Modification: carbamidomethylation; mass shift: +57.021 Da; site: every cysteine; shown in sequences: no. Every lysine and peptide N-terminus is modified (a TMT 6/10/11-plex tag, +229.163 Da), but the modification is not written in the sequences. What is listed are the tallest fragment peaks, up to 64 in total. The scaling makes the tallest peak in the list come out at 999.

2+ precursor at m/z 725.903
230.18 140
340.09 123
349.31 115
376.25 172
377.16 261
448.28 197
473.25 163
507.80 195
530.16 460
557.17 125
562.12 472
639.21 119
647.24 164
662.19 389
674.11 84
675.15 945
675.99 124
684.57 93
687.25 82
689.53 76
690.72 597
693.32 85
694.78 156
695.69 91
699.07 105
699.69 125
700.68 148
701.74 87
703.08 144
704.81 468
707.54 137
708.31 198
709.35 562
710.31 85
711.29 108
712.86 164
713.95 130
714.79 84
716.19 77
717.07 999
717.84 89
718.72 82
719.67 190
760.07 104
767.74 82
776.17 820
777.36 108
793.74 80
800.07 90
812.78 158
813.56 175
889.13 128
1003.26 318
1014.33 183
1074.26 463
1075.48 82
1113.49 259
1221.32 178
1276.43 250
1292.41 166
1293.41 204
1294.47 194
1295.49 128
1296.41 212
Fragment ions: 340.09: y(5)++, 776.17: y(6), 889.13: y(7), 1003.26: y(8), 1074.26: y(9), 377.16: b(1), 448.28: b(2), 562.12: b(3), 675.15: b(4), 1014.33: b(7), 1113.49: b(8), 1276.43: b(9), 647.24: a(4), 717.07: p-H2O++, 675.99: b(4) iso1, 777.36: y(6) iso1
Best match: FANLPNQVYR - 99%
Modified residues: only the fixed ones | Matched intensity: 42% | Bonds covered: 8 of 9 | Protein match: Septin-7 (Septin7, O55131) | Taxon: Mus musculus | Peptide ends: one end was not made by the enzyme

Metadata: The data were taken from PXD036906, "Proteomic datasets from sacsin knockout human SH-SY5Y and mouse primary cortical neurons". The analysed material came from Mus musculus. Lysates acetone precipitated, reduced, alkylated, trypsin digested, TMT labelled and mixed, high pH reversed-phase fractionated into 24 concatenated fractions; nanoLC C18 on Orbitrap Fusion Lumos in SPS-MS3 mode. Peptides were generated by digestion with trypsin. MS2 fragmentation method: CID. MS2 resolution: low (0.5 m/z tolerance).